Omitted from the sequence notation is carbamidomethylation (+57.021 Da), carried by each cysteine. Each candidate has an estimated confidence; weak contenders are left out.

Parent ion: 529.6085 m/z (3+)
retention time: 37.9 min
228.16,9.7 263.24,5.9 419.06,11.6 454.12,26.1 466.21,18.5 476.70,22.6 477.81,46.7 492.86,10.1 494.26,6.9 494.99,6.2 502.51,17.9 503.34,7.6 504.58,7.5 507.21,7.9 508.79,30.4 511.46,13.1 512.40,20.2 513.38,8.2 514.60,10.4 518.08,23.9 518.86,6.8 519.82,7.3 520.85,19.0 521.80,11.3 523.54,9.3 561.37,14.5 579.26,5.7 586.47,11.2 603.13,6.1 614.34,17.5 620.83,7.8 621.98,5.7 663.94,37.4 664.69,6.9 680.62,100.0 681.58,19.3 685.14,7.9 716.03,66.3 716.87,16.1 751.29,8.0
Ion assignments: [(466.21, "y3 +MCR"), (579.26, "y4 +L"), (751.29, "y6 +GD"), (680.62, "y13^2"), (454.12, "y13^3"), (716.03, "y14^2 +A"), (477.81, "y14^3"), (228.16, "b3 +GVA"), (419.06, "b10^2"), (561.37, "b13^2 or y4-H2O")]
Best hit: GVAPVRGGAAGDLMCR
Confidence: probable
Could also be: n/a
Chemical formula: C64H111N23O20S2
Theoretical neutral mass: 1585.7817 Da

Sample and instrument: Sample conditions: organism: Azotobacter chroococcum; strain: NCIMB 8003; material: cells. Protease used: trypsin. Acquisition details: instrument Orbitrap Fusion, fragmentation CID. Expect fragment mass errors of up to 0.5 m/z.